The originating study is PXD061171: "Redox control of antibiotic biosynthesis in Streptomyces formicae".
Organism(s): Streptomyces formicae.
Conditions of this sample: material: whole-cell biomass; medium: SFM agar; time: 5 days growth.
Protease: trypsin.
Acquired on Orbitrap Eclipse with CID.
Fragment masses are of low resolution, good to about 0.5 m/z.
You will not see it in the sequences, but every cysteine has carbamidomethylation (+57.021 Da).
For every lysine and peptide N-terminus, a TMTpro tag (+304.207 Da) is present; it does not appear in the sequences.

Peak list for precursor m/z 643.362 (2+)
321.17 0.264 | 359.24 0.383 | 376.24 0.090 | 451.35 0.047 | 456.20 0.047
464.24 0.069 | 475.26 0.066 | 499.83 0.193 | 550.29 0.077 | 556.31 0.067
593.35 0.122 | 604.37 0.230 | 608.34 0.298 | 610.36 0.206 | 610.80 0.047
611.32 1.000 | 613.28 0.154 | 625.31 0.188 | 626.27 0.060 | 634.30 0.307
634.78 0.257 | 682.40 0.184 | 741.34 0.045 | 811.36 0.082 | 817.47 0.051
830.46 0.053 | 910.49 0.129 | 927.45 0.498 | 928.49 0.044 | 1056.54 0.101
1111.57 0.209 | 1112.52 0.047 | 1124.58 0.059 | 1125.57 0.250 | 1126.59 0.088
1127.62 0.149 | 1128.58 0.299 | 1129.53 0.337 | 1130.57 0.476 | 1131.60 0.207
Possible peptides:
1. AVEHADALR - very high
Mods: only the fixed ones
Cleavages seen: 7 of 8
Protein match: Aldehyde dehydrogenase (KY5_0939c, A0A291Q385)
Protein's organism: Streptomyces formicae
Peak labels:
321.17 0.264 ? | 359.24 0.383 y3 | 376.24 0.090 b1 | 451.35 0.047 ? | 456.20 0.047 ?
464.24 0.069 b6++ | 475.26 0.066 b2 | 499.83 0.193 b7++ | 550.29 0.077 ? | 556.31 0.067 b8++
593.35 0.122 ? | 604.37 0.230 b3 | 608.34 0.298 ? | 610.36 0.206 ? | 610.80 0.047 ?
611.32 1.000 ? | 613.28 0.154 ? | 625.31 0.188 ? | 626.27 0.060 ? | 634.30 0.307 prec-H2O++
634.78 0.257 ? | 682.40 0.184 y6 | 741.34 0.045 b4 | 811.36 0.082 y7 | 817.47 0.051 ?
830.46 0.053 ? | 910.49 0.129 y8 | 927.45 0.498 b6 | 928.49 0.044 b6 13C | 1056.54 0.101 ?
1111.57 0.209 b8 | 1112.52 0.047 b8 13C | 1124.58 0.059 ? | 1125.57 0.250 ? | 1126.59 0.088 ?
1127.62 0.149 ? | 1128.58 0.299 ? | 1129.53 0.337 ? | 1130.57 0.476 ? | 1131.60 0.207 ?